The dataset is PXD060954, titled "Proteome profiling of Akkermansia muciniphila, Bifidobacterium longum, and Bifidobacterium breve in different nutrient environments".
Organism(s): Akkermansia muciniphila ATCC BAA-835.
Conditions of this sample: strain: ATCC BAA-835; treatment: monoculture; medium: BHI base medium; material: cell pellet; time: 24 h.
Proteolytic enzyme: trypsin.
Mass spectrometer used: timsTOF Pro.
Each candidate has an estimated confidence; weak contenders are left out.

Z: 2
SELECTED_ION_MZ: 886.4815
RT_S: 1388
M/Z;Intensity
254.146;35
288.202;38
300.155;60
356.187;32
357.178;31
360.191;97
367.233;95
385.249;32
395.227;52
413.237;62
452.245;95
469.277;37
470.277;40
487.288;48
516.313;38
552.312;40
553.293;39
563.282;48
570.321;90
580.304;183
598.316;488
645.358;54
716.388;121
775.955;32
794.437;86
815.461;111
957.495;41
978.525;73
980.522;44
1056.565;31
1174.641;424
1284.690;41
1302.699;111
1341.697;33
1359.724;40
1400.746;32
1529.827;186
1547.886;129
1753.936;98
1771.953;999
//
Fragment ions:
ion	m/z
y2	288.202
y4	516.313
y5	645.358
y6	716.388
y7	815.461
y8	978.525
y10	1174.641
y11	1302.699
y12	1359.724
y14	1529.827
b3	300.155
b4	413.237
b6	598.316
b8	794.437
b9	957.495
b10	1056.565
y11-H2O	1284.690
y12-H2O	1341.697
b4-H2O	395.227
b5-H2O	452.245
b6-H2O	580.304
a6	570.321
parent	1771.953
internal PVY	360.191
Ranked matches:
* ELGLGQPVYVAELDLR (firm)
Mass error: -1.8 ppm
Protein: Phenylalanine--tRNA ligase beta subunit (pheT, B2UP38)
Position in protein: 711-726
Residues whose order the peaks leave open: E1-L2, P7-V8, L13-D14, L15-R16